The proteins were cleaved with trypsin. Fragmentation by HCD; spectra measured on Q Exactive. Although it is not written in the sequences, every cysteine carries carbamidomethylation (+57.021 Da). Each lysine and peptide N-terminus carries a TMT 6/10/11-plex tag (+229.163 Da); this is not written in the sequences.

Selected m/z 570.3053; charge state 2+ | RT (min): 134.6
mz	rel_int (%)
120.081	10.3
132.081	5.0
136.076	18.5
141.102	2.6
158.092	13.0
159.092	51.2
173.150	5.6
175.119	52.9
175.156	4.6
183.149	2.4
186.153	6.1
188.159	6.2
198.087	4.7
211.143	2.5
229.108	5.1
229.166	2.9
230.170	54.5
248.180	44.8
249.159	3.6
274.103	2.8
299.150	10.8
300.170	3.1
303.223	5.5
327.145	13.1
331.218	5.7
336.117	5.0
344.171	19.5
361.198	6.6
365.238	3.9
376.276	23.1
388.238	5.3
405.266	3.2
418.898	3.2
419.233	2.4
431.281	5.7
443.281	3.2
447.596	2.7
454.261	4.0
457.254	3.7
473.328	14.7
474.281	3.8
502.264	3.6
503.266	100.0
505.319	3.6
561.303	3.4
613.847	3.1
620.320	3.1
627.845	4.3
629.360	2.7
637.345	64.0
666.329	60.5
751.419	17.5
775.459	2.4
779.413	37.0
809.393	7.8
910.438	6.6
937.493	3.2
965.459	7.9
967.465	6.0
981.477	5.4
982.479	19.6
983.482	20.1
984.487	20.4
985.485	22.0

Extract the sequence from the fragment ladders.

The 2+ precursor ion, m/z 570.3053, has neutral mass 1138.596 Da.

Reading the y ions from the C-terminus, with water plus a proton (19.018) as the start:
y1 175.119: +156.101 = R
y2 361.198: +186.079 = W
y3 474.281: +113.083 = L/I
y4 637.345: +163.064 = Y
y6 809.393: +172.048 = possibly D + G
From the last y ion up to MH+: 330.21 = T with the terminal +229.16

Reading from the N-terminal end, the b series starts at a proton (1.007):
b1 331.218: +330.211 = T with the terminal +229.16
b2 388.238: +57.020 = G
b3 503.266: +115.028 = D
b4 666.329: +163.063 = Y
b5 779.413: +113.084 = L/I
From the last b ion to the whole peptide (MH+, less water): 342.18 = possibly R + W

Calculated mass 1138.597 Da; matched peptide TGDYLWR. The mass differences alone cannot distinguish L from I.

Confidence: near certain, 99%
Peak annotations:
136.08 imm. Y
158.09 y1-NH3
159.09 imm. W
175.12 y1
230.17 whole tag
300.17 int. LW
303.22 a1
331.22 b1
336.12 int. GDY
344.17 y2-NH3
361.20 y2
388.24 b2
457.25 y3-NH3
474.28 y3
503.27 b3
561.30 precursor-H2O++
620.32 y4-NH3
637.35 y4
666.33 b4
751.42 a5
779.41 b5
809.39 y6